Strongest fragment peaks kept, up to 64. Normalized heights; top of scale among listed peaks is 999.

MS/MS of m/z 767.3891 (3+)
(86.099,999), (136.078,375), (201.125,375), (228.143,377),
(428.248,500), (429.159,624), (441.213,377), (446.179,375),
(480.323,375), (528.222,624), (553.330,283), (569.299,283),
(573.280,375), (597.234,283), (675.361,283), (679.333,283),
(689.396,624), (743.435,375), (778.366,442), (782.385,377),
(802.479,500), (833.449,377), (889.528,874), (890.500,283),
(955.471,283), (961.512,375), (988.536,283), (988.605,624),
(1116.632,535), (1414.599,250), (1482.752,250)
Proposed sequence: (pyro)-QDMPSEDVVSLQVSLINLAMK [fairly confident, 90%]
Modified residues: cyclisation to pyroglutamate on the N-terminus
Formula: C99H166N24O34S2
Calculated monoisotopic mass: 2299.1440 Da
Error: +0.7 ppm
From protein: Vacuolar protein sorting-associated protein 35 (VPS35, Q96QK1)
Organism: Homo sapiens
Fragment assignments:
mz,ion
428.248,internal VSLQ
429.159,internal PSED
528.222,internal PSEDV
689.396,y6
802.479,y7
1116.632,y10

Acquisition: Material from Homo sapiens was analysed. Sample conditions: material: induced pluripotent stem cells; strain: 32R1-P32. Digestion protease: trypsin. Acquisition instrument: TripleTOF 5600.